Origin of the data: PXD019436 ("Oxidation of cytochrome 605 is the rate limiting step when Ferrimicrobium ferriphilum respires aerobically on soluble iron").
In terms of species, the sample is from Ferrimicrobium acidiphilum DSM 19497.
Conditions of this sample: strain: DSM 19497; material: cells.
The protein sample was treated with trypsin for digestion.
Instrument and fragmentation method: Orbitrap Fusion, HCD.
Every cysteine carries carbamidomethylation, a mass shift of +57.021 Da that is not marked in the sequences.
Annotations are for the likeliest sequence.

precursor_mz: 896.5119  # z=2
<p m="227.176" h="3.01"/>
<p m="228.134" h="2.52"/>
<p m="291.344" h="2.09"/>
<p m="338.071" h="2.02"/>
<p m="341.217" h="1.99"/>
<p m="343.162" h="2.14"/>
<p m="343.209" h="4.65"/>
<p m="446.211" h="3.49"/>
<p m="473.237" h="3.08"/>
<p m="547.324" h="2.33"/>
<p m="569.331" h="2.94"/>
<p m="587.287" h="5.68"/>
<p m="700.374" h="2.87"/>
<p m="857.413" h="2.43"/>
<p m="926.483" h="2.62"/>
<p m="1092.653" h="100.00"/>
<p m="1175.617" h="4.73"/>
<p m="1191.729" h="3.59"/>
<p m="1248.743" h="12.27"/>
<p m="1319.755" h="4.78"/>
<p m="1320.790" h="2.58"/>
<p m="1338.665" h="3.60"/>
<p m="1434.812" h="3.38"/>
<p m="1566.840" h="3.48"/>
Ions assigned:
1092.653  y11
1248.743  y13
343.209  y3
1191.729  y12
1434.812  y15
473.237  b4
227.176  b2
700.374  b7
228.134  int(AGV)
343.162  int(DAGV)
Matches:
* ILMDAGVPAGVVNVLPAR: highly likely
Modifications: none
Theoretical neutral mass: 1791.0077 Da
Precursor error: +0.9 ppm
Intensity explained: 75%
Bonds covered: 7 of 17
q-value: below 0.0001
Protein's organism: Ferrimicrobium acidiphilum
Observed mass: 1791.009 Da
Residues the ladder does not order: P8-L15, P16-R18